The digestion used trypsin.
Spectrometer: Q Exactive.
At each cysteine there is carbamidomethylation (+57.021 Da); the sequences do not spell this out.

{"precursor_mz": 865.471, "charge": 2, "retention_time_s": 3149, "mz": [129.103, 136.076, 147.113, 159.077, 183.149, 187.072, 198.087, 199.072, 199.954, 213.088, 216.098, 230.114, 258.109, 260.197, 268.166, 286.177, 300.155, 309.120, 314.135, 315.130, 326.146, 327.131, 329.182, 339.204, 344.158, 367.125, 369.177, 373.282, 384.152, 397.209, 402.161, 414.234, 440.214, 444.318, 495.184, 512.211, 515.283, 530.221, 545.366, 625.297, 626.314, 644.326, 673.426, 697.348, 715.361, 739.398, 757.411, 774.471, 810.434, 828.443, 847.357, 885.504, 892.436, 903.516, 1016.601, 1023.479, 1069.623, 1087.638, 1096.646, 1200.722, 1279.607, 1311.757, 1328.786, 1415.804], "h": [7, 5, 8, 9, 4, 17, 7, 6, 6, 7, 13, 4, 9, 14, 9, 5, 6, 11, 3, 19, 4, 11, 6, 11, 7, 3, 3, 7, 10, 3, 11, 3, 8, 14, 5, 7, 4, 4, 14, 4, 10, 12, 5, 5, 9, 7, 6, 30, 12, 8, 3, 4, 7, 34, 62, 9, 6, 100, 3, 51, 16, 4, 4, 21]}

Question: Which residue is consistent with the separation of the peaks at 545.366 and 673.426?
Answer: Taking the difference yields 128.060, in agreement with glutamine (Q), residue mass 128.059.

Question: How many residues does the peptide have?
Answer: 16 residues in total.

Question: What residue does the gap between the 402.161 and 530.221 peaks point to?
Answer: They sit 128.060 apart, and that matches glutamine (Q) (residue mass 128.059).

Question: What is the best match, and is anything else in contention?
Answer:
- GEQSQLALETQTAILK (99%)

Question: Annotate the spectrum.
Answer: y1-H2O (129.103), y1 (147.113), a2 (159.077), b2 (187.072), internal QS-H2O (198.087), internal QS (216.098), internal TQ (230.114), internal EQ (258.109), y2 (260.197), internal TAI-H2O (268.166), internal TAI (286.177), b3 (315.130), internal QSQ-H2O (326.146), internal SQL (329.182), internal QSQ (344.158), y3 (373.282), b4-H2O (384.152), b4 (402.161), internal QTAI (414.234), y4 (444.318), b5-H2O (512.211), b5 (530.221), y5 (545.366), b6-H2O (625.297), y6 (673.426), y7 (774.471), y15-NH3++ (828.443), y8-H2O (885.504), y8 (903.516), y9 (1016.601), y10-H2O (1069.623), y10 (1087.638), y11 (1200.722), y12-NH3 (1311.757), y12 (1328.786), y13 (1415.804)

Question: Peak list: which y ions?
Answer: y1, y2, y3, y4, y5, y6, y7, y8, y9, y10, y11, y12 and y13.

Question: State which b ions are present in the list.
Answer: b2, b3, b4 and b5.

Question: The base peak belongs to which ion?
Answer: m/z 1087.638 is due to y10, that is, the last 10 residues (ALETQTAILK), charge 1+.

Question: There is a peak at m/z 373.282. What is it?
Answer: The peak at m/z 373.282 belongs to y3, i.e. the last 3 residues (ILK), charge 1+.